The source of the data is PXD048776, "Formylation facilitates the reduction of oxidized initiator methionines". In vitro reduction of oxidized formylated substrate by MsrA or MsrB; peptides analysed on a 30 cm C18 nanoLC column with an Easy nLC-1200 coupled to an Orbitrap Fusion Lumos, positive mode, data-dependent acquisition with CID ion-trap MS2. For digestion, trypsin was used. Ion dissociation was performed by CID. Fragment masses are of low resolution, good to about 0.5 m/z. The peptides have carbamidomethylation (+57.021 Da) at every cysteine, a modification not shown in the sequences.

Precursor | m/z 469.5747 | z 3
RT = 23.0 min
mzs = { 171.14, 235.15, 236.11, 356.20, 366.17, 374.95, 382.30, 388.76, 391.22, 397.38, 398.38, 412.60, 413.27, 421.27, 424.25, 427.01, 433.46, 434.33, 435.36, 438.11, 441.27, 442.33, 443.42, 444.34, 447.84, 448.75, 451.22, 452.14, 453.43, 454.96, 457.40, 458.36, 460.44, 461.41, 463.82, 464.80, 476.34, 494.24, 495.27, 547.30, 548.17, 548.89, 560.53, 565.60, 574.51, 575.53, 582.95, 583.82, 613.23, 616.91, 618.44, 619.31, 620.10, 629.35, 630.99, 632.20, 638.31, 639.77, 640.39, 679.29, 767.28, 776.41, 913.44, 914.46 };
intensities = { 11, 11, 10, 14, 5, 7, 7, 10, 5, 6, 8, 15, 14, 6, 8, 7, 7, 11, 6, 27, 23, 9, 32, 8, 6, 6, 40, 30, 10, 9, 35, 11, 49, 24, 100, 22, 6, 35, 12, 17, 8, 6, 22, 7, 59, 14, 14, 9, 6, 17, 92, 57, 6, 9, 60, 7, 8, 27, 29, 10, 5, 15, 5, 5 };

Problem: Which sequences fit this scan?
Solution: TRPCNFHPHLK
Probability correct: 99%
Could also be: n/a

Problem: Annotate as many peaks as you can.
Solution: 463.82 -> prec-H2O³⁺; 630.99 -> b(10)²⁺; 574.51 -> b(9)²⁺; 494.24 -> y(4); 457.40 -> b(7)²⁺; 776.41 -> b(6); 495.27 -> y(4) M+1; 388.76 -> b(6)²⁺; 629.35 -> b(5); 476.34 -> y(4)-H2O; 397.38 -> y(3); 913.44 -> b(7)

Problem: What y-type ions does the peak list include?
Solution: y3 and y4.

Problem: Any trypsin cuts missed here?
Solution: The peptide contains none.

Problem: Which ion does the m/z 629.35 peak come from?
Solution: m/z 629.35 is labelled b(5), which refers to the first 5 residues (TRPCN), charge 1+.

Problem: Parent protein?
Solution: Molybdenum cofactor biosynthesis protein B (moaB, P0AF00), residues 159 to 169.